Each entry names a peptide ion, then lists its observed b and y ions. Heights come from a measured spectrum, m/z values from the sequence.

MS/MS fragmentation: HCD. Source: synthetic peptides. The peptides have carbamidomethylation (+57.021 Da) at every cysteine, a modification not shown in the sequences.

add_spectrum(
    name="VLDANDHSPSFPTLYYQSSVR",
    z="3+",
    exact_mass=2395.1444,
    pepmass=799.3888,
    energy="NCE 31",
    peak_list=[(175.119,100,"y1"),(213.160,124,"b2"),(328.187,20,"b3"),(361.219,31,"y3"),(448.251,239,"y4"),(518.738,25,"b10 2+"),(576.310,321,"y5"),(592.273,39,"b11 2+"),(607.314,213,"y10 2+"),(640.799,23,"b12 2+"),(739.373,680,"y6"),(765.353,79,"b7"),(852.385,238,"b8"),(902.437,999,"y7"),(1015.521,320,"y8"),(1018.473,98,"b18 2+"),(1036.469,156,"b10"),(1092.503,33,"y19 2+"),(1116.568,217,"y9"),(1183.538,335,"b11"),(1213.621,299,"y10")]
)

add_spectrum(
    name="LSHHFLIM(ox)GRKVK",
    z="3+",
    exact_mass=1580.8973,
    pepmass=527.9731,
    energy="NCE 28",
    peak_list=[(147.113,534,"y1"),(201.123,126,"b2"),(246.181,79,"y2"),(338.182,252,"b3"),(368.200,115,"b6 2+"),(424.263,141,"y7 2+"),(424.742,74,"b7 2+"),(475.241,82,"b4"),(554.339,329,"y9 2+"),(622.310,83,"b5"),(622.868,999,"y10 2+"),(691.398,341,"y11 2+"),(718.403,170,"b12 2+"),(734.914,203,"y12 2+")]
)

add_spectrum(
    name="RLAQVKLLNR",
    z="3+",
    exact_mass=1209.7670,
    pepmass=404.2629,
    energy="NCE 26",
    peak_list=[(175.119,52,"y1"),(235.148,65,"b4 2+"),(258.169,52,"y4 2+"),(270.192,11,"b2"),(289.162,82,"y2"),(322.216,130,"y5 2+"),(341.230,83,"b3"),(348.729,17,"b6 2+"),(371.750,38,"y6 2+"),(402.246,485,"y3"),(405.271,227,"b7 2+"),(461.813,21,"b8 2+"),(469.288,443,"b4"),(471.298,23,"y8 2+"),(515.330,999,"y4"),(527.840,50,"y9 2+"),(568.357,581,"b5"),(643.425,301,"y5"),(696.452,116,"b6"),(742.493,42,"y6"),(941.589,8,"y8")]
)